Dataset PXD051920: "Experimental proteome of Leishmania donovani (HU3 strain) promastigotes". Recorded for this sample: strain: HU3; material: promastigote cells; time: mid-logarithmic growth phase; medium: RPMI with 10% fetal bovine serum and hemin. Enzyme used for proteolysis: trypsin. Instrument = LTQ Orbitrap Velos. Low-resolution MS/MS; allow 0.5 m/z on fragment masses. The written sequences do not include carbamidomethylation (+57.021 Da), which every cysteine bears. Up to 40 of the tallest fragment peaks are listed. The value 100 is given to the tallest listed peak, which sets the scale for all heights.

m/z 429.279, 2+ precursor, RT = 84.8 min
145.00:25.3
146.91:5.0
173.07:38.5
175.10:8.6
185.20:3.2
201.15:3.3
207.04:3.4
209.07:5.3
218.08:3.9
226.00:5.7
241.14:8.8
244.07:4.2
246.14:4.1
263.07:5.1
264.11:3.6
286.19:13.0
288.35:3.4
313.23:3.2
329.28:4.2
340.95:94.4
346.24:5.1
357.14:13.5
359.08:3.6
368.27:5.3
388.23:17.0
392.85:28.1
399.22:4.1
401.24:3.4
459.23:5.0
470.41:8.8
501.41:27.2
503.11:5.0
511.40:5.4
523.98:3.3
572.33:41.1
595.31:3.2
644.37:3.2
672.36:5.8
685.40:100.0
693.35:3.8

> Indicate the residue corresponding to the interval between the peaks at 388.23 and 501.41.
Observed 113.18, residue mass 113.08, matched to leucine or isoleucine (L/I).

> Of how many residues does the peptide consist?
9 residues in total.

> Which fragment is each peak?
y7 (685.40), y6 (572.33), b2 (173.07), y5 (501.41), a2 (145.00), y4 (388.23), b4 (357.14), b3 (286.19), b5 (470.41), y2 (218.08), b8-H2O (693.35), y2-NH3 (201.15), y3-H2O (313.23)

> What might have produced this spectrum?
TALALGIAK
Estimated confidence: confident, 99%

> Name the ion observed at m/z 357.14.
At m/z 357.14: b4, corresponding to the first 4 residues (TALA), charge 1+.

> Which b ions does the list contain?
b2, b3, b4 and b5.

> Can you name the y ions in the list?
y2, y4, y5, y6 and y7.